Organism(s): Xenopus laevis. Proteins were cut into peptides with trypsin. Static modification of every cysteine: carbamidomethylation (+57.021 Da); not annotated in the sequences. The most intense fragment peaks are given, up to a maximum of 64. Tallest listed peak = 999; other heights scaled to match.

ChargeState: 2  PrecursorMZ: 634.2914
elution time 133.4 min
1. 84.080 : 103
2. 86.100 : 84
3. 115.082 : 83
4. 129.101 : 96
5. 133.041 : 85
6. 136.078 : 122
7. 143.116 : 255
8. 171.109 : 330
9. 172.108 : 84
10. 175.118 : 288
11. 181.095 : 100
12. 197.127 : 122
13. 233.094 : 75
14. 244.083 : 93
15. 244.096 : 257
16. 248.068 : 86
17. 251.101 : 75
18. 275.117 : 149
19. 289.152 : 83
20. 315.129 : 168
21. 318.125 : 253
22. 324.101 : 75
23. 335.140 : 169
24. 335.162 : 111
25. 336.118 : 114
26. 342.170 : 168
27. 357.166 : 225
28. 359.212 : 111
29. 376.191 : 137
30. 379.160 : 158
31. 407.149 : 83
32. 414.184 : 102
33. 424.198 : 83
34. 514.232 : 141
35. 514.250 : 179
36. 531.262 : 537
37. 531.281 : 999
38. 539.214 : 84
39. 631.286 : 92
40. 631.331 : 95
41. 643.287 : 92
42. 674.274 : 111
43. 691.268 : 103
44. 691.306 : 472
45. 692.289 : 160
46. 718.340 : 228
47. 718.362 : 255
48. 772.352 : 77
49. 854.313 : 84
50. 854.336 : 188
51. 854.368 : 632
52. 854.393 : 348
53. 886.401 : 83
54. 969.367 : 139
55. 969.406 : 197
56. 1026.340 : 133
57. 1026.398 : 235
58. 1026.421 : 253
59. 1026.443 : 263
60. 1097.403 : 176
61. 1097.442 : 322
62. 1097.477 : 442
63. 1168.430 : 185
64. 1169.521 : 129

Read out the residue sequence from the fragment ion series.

Neutral mass 1266.568 Da (precursor m/z 634.2914, 2+).

y series from the C-terminal end, starting value H2O + H+ (19.018):
y1 175.118: +156.100 = R
y2 335.140: +160.022 = C(+57.02)
y4 531.262: +196.122 = a gap that could be P + V
y5 691.306: +160.044 = C(+57.02)
y6 854.368: +163.062 = Y
y7 969.406: +115.038 = D
y8 1026.421: +57.015 = G
y9 1097.442: +71.021 = A
Step from the final y ion to the whole peptide (MH+): 170.13 = a gap (residues unknown)

b ladder (N-terminus first), start = proton (1.007):
b2 171.109: +170.102 = a gap that could be A + V, or G + L/I
b 414.184: +243.075 = a gap that could be D + Q, or E + N

What the steps support is [170.102]AGDYC[196.122]CR; they leave the rest open.

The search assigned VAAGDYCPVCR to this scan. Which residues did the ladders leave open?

VA weighs 170.106, for the gap of 170.102.
PV weighs 196.121, for the gap of 196.122.
The peptide's calculated mass is 1266.549 Da.

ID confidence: high
Peak annotations: y1+ +R at 175.118, y2+ +C at 335.140, y4+ +PV at 531.262, y5+ +C at 691.306, y6+ +Y at 854.368, y7+ +D at 969.406, y8+ +G at 1026.421, y9+ +A at 1097.442, b2+ +VA at 171.109, b5+ +AGD at 414.184, y2-NH3+ at 318.125, y4-NH3+ at 514.250, y5-NH3+ at 674.274, a2+ at 143.116, int. AGD at 244.096, int. AAGD at 315.129, int. GDY at 336.118, int. AGDY at 407.149, Imm-C(cam) at 133.041, Imm-Y at 136.078, b2+ isotope at 172.108